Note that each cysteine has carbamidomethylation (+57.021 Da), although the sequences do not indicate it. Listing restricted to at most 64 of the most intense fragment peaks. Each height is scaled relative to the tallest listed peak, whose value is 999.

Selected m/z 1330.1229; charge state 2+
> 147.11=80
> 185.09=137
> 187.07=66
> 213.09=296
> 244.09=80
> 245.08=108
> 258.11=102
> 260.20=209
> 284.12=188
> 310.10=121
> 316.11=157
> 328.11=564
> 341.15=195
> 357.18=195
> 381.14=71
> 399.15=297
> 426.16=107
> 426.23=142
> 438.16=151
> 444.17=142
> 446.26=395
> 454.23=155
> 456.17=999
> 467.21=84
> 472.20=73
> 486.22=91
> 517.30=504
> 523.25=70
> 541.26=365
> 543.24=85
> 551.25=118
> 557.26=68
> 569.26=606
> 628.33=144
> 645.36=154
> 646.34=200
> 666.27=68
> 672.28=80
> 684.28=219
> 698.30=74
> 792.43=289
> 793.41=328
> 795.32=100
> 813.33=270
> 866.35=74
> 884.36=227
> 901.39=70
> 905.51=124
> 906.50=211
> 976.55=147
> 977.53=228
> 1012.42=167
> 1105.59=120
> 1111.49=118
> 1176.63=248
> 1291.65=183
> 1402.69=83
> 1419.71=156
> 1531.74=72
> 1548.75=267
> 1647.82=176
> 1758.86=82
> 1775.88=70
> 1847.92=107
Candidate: DPDAGIDEAQVEQDAQ(deam)ALFQAGELK
Estimated confidence: 85%
Could also be: DPDAGIDEAQVEQDAQALFQ(deam)AGELK, 15%
The site of the modification is ambiguous.
Theoretical neutral mass: 2658.2297 Da | Mass error: +0.6 ppm | Bond coverage: 22 of 24 | Source protein: Annexin A5 (ANXA5, P08758) | Location: 162-186 | Observed mass: 2658.231 Da | Order taken from the database: D1-P2, G22-E23
Fragment matches, assuming the first:
147.11,y(1)
260.20,y(2)
446.26,y(4)
517.30,y(5)
645.36,y(6)
792.43,y(7)
905.51,y(8)
976.55,y(9)
1105.59,y(10)
1176.63,y(11)
1291.65,y(12)
1419.71,y(13)
1548.75,y(14)
1647.82,y(15)
1775.88,y(16)
213.09,b(2)
328.11,b(3)
399.15,b(4)
456.17,b(5)
569.26,b(6)
684.28,b(7)
813.33,b(8)
884.36,b(9)
1012.42,b(10)
1111.49,b(11)
628.33,y(6)-NH3
1402.69,y(13)-NH3
1531.74,y(14)-NH3
1758.86,y(16)-NH3
310.10,b(3)-H2O
381.14,b(4)-H2O
438.16,b(5)-H2O
551.25,b(6)-H2O
666.27,b(7)-H2O
795.32,b(8)-H2O
866.35,b(9)-H2O
185.09,a(2)
541.26,a(6)
187.07,DA internal
244.09,QD internal
245.08,DE internal
258.11,EQ internal
284.12,PDA internal
316.11,DEA internal
341.15,PDAG internal
357.18,QVE internal
444.17,DEAQ internal
454.23,PDAGI internal
472.20,VEQD internal

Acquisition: The material is from Homo sapiens. The sample: clinical group: histologically normal; time: fetal; material: placenta; extract: basic reversed-phase peptide fractionation; method: basic reversed-phase fractionation, LTQ Orbitrap Elite; fraction: 12. The proteins were cleaved with trypsin. The method of fragmentation was HCD.